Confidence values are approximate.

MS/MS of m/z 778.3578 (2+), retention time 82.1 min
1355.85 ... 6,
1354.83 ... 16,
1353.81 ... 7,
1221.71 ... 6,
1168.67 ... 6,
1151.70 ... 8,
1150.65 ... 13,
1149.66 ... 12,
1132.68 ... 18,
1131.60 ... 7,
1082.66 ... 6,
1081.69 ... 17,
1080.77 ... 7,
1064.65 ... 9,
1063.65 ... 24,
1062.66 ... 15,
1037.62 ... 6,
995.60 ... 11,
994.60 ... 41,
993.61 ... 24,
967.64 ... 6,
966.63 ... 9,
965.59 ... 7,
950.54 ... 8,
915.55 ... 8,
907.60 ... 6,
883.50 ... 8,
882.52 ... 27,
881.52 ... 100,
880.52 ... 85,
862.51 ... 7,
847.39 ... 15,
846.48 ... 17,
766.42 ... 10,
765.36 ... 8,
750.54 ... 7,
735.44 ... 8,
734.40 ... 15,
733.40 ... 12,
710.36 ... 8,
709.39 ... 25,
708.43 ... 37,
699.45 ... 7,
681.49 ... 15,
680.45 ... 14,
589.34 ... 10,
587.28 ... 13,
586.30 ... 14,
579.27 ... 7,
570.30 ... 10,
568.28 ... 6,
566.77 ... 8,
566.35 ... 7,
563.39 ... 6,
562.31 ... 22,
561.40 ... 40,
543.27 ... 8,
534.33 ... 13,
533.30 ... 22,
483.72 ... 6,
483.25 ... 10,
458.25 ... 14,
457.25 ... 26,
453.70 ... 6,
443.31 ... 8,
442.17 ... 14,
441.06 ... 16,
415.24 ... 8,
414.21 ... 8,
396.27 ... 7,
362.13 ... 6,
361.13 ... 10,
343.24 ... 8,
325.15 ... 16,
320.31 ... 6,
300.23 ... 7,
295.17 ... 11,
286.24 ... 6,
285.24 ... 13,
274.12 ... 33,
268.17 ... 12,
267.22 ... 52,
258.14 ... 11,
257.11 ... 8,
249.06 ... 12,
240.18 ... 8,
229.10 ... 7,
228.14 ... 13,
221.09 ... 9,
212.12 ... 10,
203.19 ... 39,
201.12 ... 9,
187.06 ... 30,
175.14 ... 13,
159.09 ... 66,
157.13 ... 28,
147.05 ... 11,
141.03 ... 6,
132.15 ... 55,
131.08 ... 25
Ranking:
* FFEHFGDLSSADAI (prob. 0.99)
Molecular formula: C72H98N16O23 | Bonds covered: 9 of 13 | Precursor neutral mass: 1554.701 Da | Order not shown by the fragments: S9-D12
Peaks accounted for:
- 132.15: y1
- 203.19: y2
- 563.39: y6
- 995.60: y10
- 1132.68: y11
- 295.17: b2
- 561.40: b4
- 708.43: b5
- 765.36: b6
- 880.52: b7
- 993.61: b8
- 1353.81: b12
- 300.23: y3-H2O
- 862.51: b7-H2O
- 1062.66: b9-H2O
- 1149.66: b10-H2O
- 267.22: a2
- 396.27: a3
- 533.30: a4
- 680.45: a5
- 965.59: a8

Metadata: Proteins were cut into peptides with trypsin. Spectra were acquired by HCD fragmentation. Expect fragment mass errors of up to 0.5 m/z.